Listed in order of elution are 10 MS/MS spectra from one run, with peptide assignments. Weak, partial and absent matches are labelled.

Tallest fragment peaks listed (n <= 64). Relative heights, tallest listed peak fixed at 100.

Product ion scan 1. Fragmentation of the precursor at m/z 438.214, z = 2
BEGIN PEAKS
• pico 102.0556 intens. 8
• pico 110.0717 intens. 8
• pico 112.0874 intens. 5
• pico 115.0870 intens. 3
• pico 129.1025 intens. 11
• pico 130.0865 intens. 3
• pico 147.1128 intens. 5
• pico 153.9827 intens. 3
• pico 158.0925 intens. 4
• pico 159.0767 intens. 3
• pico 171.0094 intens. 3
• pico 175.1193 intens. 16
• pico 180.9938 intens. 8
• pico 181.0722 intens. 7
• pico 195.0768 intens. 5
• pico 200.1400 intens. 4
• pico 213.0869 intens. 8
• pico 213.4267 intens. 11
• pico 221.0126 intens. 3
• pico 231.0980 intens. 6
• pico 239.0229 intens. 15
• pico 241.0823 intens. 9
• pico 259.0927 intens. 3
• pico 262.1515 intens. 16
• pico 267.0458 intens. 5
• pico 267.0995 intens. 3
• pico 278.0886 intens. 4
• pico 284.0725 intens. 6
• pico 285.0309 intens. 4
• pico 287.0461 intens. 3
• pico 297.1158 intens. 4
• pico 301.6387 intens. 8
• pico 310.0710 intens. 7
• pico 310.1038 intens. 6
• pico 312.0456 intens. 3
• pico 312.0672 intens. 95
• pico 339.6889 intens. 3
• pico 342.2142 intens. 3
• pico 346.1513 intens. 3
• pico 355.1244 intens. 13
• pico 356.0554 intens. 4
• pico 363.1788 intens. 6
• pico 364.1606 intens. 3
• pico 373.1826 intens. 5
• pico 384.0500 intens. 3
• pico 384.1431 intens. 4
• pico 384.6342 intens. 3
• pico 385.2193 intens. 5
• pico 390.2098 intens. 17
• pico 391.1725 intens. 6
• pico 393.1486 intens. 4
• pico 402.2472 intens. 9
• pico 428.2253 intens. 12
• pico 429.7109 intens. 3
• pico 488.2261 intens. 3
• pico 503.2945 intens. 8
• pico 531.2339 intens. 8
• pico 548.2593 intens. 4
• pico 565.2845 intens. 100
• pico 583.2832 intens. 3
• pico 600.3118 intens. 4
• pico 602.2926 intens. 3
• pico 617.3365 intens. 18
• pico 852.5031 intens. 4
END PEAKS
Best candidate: EENLQSR - 0.90
Order not shown by the fragments: none
Annotated peaks: 617.34 [y5]; 390.21 [y3]; 262.15 [y2]; 175.12 [y1]; 355.12 [b3-H2O]; 241.08 [b2-H2O]; 102.06 [a1]; 503.29 [y4]; 231.10 [a2]; 112.09 [imm(R-NH3)]; 373.18 [y3-NH3]; 600.31 [y5-NH3]; 158.09 [y1-NH3]; 259.09 [b2]

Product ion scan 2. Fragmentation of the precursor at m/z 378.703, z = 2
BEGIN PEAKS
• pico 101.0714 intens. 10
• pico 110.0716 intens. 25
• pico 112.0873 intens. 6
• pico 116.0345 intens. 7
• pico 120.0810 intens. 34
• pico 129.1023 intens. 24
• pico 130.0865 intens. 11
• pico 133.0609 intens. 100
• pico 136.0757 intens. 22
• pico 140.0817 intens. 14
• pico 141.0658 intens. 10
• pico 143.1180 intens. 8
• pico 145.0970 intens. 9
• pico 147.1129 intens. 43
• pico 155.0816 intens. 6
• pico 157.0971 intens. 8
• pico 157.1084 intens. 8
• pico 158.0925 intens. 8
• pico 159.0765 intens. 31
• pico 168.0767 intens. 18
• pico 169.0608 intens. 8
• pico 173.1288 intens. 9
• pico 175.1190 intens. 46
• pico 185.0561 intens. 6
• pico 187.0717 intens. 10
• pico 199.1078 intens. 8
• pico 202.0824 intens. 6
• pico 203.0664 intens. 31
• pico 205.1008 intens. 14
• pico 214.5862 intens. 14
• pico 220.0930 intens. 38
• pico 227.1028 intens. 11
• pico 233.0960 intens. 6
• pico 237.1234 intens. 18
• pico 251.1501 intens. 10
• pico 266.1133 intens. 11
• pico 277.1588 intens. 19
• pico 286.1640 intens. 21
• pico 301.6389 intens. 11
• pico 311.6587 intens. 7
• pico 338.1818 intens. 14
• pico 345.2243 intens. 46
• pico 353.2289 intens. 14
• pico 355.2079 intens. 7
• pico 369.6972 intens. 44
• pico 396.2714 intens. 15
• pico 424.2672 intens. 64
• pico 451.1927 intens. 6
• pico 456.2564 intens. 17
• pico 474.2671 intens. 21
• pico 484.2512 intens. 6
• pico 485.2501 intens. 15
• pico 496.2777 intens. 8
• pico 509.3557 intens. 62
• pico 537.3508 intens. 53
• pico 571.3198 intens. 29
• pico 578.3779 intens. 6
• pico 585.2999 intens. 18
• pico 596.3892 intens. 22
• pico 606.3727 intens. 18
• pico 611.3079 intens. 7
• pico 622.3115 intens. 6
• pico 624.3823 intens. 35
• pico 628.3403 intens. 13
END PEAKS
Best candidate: QGPEGLR - 0.95
Order not shown by the fragments: G5-L6
Annotated peaks: 345.22 [y3]; 175.12 [y1]; 369.70 [parent-H2O++]; 571.32 [y5]; 474.27 [y4]; 286.16 [y5++]; 277.16 [y5-H2O++]; 168.08 [b2-H2O]; 456.26 [y4-H2O]; 628.34 [y6]; 266.11 [b3-NH3]; 101.07 [a1]; 169.06 [b2-NH3]; 158.09 [a2]; 157.11 [y1-H2O]; 112.09 [imm(R-NH3)]; 451.19 [b5-H2O]

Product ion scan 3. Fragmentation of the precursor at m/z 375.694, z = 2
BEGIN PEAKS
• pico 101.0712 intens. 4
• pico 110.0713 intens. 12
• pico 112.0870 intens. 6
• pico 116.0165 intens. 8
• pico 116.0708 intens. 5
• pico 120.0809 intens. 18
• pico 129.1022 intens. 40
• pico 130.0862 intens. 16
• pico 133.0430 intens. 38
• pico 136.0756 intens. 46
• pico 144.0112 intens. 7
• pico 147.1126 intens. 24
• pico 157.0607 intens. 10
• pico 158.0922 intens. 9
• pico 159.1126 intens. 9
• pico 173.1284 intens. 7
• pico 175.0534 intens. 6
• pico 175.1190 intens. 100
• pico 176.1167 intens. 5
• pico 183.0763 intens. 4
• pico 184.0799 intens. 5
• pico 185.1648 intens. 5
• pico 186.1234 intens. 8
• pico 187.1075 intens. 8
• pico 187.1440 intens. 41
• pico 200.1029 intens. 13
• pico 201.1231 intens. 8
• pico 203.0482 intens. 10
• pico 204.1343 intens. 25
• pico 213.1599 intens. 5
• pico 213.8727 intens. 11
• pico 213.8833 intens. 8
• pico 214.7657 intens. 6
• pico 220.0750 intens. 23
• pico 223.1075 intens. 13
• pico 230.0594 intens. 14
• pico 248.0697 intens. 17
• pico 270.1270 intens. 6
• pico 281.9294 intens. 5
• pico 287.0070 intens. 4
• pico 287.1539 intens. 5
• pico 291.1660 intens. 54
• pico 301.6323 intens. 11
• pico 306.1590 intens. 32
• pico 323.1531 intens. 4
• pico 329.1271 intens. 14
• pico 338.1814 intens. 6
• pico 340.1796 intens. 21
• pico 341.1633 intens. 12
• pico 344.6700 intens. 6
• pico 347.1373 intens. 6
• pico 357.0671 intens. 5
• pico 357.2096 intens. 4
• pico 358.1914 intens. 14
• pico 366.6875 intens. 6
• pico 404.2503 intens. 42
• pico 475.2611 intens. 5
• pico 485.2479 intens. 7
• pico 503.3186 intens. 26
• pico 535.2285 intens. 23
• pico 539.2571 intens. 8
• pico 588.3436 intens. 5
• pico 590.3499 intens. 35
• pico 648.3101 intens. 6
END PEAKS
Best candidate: C(cam)SVLSGK - 0.98
Order not shown by the fragments: none
Annotated peaks: 291.17 [y3]; 404.25 [y4]; 129.10 [y1-H2O]; 133.04 [a1]; 590.35 [y6]; 503.32 [y5]; 204.13 [y2]; 147.11 [y1]; 220.08 [a2]; 248.07 [b2]; 130.09 [y1-NH3]; 230.06 [b2-H2O]; 329.13 [b3-H2O]; 186.12 [y2-H2O]; 187.11 [y2-NH3]; 366.69 [parent-H2O++]; 347.14 [b3]

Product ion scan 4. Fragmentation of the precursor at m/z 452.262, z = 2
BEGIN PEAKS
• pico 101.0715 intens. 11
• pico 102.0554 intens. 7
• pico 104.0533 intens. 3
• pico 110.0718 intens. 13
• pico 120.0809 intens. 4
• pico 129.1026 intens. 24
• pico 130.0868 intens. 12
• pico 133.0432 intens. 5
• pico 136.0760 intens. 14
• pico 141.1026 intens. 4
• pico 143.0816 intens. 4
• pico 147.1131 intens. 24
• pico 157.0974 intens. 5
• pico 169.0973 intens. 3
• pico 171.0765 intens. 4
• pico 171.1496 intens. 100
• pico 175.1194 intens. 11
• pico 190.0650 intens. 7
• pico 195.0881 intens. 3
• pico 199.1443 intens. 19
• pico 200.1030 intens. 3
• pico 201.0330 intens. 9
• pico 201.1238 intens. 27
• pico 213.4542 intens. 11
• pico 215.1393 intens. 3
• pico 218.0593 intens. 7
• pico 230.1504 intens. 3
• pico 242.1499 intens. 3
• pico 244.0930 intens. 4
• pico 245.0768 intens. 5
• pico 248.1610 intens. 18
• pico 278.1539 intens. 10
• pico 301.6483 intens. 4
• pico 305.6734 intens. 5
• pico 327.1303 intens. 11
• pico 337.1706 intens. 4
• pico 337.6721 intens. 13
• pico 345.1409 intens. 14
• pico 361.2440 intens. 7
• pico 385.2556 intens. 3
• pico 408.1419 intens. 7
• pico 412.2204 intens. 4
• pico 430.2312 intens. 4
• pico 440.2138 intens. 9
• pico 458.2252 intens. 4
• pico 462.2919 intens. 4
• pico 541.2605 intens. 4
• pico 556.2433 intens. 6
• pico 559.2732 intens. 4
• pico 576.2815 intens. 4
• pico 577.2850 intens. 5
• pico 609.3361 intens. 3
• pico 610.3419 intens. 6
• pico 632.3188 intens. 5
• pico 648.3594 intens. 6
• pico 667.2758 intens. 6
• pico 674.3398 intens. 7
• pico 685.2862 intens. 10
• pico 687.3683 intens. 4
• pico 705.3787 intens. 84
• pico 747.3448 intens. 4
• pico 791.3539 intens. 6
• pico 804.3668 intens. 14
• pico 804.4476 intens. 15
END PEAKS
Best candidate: VVGGETITK - 0.98
Order not shown by the fragments: G4-E5
Annotated peaks: 171.15 [a2]; 705.38 [y7]; 147.11 [y1]; 129.10 [y1-H2O]; 199.14 [b2]; 248.16 [y2]; 804.45 [y8]; 345.14 [internal GGET]; 130.09 [y1-NH3]; 361.24 [y3]; 102.06 [imm(E)]; 648.36 [y6]; 157.10 [internal VG]; 462.29 [y4]; 687.37 [y7-H2O]; 244.09 [internal GGE]; 215.14 [internal TI]; 230.15 [y2-H2O]

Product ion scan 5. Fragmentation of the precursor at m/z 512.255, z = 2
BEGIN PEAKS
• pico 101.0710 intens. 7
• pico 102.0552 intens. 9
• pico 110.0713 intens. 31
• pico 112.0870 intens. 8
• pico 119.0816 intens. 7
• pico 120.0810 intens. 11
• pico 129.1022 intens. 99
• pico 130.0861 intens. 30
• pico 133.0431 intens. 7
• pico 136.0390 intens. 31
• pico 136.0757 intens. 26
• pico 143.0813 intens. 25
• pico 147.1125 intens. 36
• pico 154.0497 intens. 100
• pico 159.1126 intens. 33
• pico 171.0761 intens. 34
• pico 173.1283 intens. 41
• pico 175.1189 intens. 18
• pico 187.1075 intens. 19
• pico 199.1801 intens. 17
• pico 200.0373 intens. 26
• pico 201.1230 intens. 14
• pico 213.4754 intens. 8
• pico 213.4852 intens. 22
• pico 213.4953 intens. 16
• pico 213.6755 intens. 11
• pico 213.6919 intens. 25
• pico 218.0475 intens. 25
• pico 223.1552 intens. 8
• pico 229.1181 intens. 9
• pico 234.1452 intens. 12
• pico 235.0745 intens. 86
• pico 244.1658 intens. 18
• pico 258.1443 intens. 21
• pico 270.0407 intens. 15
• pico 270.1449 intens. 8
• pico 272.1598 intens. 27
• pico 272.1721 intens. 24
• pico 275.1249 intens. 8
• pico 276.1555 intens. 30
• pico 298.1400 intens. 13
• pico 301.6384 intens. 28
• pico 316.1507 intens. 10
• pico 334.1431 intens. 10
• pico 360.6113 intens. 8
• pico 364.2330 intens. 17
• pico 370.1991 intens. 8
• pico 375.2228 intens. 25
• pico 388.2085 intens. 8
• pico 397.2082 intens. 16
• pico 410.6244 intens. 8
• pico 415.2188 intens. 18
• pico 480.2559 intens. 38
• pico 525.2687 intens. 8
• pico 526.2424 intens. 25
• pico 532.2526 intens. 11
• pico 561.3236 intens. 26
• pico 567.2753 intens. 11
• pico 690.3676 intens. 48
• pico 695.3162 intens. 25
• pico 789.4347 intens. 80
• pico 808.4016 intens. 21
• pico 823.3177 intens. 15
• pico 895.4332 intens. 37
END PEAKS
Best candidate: no confident match

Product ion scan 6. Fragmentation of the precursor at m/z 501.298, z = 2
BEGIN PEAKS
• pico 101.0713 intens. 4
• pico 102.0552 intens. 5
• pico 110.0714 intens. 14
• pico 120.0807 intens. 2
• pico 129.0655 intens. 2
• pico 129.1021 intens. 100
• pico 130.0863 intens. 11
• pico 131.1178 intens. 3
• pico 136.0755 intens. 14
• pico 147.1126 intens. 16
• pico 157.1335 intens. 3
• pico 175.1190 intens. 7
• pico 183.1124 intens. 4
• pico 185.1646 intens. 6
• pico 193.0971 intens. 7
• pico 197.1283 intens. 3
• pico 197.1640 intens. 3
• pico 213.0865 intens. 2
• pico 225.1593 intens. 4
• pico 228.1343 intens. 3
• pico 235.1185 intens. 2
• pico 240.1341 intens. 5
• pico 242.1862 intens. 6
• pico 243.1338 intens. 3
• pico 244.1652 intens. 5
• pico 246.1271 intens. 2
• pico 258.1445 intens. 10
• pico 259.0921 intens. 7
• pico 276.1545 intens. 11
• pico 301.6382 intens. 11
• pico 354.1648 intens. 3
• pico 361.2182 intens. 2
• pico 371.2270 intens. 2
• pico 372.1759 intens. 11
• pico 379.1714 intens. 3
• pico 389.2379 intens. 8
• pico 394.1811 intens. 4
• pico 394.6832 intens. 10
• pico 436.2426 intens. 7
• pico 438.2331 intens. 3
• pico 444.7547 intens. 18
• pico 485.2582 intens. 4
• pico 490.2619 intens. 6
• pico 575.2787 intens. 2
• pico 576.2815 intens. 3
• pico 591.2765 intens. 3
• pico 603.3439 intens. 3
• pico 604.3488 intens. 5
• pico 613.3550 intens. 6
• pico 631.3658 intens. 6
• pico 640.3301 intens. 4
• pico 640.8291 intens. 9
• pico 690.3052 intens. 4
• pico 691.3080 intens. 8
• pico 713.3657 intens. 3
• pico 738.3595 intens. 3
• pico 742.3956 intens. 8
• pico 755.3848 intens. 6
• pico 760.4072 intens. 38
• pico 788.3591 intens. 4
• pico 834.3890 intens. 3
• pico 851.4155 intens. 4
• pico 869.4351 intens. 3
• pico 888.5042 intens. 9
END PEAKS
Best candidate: LKEELIEK - 0.85 or another sequence or form - 0.15
Order not shown by the fragments: E4-L5
Annotated peaks: 129.10 [y1-H2O]; 760.41 [y6]; 444.75 [y7++]; 147.11 [y1]; 130.09 [y1-NH3]; 372.18 [internal EEL]; 276.15 [y2]; 258.14 [y2-H2O]; 888.50 [y7]; 742.40 [y6-H2O]; 389.24 [y3]; 436.24 [y7-NH3++]; 631.37 [y5]; 613.36 [b5]; 242.19 [b2]; 102.06 [imm(E)]; 225.16 [b2-NH3]; 485.26 [internal EELI]; 354.16 [internal EEL-H2O]; 371.23 [b3]

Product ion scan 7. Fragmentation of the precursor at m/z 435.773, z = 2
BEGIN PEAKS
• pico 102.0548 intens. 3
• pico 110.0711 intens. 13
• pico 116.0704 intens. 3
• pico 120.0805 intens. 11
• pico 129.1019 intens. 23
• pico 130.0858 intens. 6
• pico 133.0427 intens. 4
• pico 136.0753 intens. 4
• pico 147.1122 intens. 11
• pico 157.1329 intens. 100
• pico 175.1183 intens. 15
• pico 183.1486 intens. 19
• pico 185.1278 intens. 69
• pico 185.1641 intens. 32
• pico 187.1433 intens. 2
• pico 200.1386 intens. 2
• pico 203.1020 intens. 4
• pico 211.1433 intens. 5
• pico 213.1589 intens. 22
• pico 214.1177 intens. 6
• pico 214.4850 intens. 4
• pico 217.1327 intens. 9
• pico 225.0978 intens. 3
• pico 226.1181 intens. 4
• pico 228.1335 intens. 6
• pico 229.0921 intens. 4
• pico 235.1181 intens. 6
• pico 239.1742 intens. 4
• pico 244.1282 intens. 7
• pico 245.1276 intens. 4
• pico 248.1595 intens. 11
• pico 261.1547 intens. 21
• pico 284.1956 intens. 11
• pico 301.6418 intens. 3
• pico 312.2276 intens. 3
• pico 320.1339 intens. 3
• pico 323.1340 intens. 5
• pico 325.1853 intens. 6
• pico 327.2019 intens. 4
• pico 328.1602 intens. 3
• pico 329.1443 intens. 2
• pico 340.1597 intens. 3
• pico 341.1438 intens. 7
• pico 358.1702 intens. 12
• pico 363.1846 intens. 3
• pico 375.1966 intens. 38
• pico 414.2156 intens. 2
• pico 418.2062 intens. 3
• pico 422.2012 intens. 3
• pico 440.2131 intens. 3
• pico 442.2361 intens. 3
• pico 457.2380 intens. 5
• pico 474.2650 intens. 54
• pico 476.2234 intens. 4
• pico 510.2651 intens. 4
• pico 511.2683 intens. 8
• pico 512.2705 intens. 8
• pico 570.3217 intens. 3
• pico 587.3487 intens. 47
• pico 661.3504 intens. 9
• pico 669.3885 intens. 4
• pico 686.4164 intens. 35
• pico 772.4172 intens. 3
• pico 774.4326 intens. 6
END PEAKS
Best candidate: ALVIVNNK - 0.98
Order not shown by the fragments: A1-L2
Annotated peaks: 157.13 [a2]; 185.13 [b2]; 474.27 [y4]; 587.35 [y5]; 375.20 [y3]; 686.42 [y6]; 185.16 [internal LV-CO]; 129.10 [y1-H2O]; 213.16 [internal LV]; 261.15 [y2]; 358.17 [y3-NH3]; 147.11 [y1]; 284.20 [b3]; 244.13 [y2-NH3]; 214.12 [internal VN]; 130.09 [y1-NH3]; 457.24 [y4-NH3]; 327.20 [internal IVN]; 229.09 [internal NN]; 669.39 [y6-NH3]; 570.32 [y5-NH3]; 328.16 [internal VNN]; 312.23 [internal VIV]

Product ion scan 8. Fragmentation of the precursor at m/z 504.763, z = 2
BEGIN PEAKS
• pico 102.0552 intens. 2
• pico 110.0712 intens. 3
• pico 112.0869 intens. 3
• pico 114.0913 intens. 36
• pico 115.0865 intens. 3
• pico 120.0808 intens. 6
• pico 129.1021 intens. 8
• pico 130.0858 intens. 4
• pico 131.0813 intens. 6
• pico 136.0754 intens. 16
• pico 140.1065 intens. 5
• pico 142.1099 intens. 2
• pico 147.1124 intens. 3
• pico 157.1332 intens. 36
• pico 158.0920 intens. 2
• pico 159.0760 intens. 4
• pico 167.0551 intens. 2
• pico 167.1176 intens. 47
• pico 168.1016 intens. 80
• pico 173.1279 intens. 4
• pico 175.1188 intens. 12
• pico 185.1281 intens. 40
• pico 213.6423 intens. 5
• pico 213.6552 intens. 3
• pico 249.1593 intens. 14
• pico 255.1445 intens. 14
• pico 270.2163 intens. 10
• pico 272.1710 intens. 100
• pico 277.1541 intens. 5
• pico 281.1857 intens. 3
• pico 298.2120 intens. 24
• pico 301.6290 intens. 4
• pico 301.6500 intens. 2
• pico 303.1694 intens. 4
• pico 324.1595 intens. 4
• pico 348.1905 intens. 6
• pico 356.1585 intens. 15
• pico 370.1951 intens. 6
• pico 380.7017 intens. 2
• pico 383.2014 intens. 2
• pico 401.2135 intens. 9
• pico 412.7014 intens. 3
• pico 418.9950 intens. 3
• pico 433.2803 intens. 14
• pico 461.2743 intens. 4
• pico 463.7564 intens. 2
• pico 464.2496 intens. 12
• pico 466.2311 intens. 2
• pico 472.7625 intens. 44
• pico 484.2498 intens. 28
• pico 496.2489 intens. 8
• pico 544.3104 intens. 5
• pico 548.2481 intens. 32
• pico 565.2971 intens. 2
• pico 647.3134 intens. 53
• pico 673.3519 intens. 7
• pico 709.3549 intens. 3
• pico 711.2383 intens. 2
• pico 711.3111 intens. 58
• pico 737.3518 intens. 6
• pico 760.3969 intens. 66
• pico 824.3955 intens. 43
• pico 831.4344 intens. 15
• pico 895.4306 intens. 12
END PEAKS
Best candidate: no peptide assigned

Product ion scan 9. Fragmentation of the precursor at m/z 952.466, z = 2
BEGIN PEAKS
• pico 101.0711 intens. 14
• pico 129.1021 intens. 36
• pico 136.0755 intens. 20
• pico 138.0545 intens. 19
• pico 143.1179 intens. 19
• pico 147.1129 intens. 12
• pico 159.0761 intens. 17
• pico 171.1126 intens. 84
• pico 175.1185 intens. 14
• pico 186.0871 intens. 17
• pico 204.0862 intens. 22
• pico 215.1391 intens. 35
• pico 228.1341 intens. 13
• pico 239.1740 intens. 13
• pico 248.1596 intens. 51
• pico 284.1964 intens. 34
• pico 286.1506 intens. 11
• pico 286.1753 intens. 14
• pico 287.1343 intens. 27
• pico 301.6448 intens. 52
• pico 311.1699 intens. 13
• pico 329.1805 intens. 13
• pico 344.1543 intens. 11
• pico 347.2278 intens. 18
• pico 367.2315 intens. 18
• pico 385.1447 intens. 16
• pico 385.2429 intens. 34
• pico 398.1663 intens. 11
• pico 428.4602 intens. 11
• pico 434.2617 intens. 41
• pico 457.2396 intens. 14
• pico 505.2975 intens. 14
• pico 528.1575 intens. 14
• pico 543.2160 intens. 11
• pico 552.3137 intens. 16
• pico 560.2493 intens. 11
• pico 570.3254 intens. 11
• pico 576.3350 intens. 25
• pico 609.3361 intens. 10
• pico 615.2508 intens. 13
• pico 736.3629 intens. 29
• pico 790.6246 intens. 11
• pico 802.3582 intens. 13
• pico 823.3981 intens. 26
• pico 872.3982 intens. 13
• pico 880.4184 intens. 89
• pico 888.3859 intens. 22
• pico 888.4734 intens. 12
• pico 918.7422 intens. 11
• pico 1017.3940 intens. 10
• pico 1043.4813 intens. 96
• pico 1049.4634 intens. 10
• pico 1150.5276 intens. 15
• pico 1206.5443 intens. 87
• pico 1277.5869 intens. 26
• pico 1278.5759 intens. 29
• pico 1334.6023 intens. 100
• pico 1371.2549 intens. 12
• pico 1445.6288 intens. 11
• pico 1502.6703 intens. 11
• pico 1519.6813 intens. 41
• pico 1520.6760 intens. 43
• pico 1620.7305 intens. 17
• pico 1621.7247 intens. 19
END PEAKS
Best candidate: no confident match

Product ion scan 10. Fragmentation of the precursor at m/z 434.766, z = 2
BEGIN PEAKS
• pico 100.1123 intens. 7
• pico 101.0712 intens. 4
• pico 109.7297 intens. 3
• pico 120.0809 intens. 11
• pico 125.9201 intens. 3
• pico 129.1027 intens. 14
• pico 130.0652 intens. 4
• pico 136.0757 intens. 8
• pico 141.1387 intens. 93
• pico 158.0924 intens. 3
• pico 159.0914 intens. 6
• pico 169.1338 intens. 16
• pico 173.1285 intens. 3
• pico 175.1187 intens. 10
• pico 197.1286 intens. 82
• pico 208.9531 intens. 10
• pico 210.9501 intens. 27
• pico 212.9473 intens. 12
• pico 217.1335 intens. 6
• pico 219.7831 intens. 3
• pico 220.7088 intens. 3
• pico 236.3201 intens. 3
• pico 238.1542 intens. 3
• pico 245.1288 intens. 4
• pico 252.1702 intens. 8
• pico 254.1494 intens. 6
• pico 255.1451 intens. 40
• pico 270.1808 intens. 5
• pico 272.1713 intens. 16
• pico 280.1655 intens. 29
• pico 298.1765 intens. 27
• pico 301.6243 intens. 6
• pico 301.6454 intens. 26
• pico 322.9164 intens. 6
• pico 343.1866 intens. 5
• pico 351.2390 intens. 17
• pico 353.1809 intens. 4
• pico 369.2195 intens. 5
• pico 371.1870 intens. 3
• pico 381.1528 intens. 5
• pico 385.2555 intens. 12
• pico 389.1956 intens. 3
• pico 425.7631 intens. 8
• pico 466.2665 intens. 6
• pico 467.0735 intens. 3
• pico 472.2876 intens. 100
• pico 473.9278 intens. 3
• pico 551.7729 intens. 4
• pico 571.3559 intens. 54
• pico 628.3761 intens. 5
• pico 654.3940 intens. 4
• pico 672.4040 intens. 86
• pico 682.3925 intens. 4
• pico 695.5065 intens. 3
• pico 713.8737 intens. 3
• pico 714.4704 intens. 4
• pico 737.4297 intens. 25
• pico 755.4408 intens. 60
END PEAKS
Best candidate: IPSVSPLR - 0.80 or another sequence or form - 0.20
Annotated peaks: 472.29 [y4]; 755.44 [y7]; 571.36 [y5]; 280.17 [b3-H2O]; 298.18 [b3]; 737.43 [y7-H2O]; 385.26 [y3]; 175.12 [y1]; 425.76 [parent-H2O++]; 466.27 [b5-H2O]; 270.18 [a3]; 369.22 [y7-H2O++]; 158.09 [y1-NH3]

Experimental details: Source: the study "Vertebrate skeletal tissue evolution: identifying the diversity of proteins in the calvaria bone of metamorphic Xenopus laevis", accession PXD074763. Sample organism: Xenopus laevis. The study characterises the protein composition of calvaria (frontoparietal) bone from metamorphic Xenopus laevis tadpoles, to compare variation between sister proteins produced by gene duplication. Bone matrix proteins were extracted sequentially with guanidine (E1) and then EDTA (E2) and analysed by shotgun proteomics. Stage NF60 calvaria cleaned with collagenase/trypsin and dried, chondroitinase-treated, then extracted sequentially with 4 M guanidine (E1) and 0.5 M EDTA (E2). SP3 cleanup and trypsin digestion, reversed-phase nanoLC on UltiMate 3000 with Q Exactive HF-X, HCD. Sample details: material: calvaria bone (frontoparietal); time: stage NF60 (metamorphic tadpole). Peptides were produced with trypsin as the protease. How were the spectra acquired? On Q Exactive HF-X, using HCD.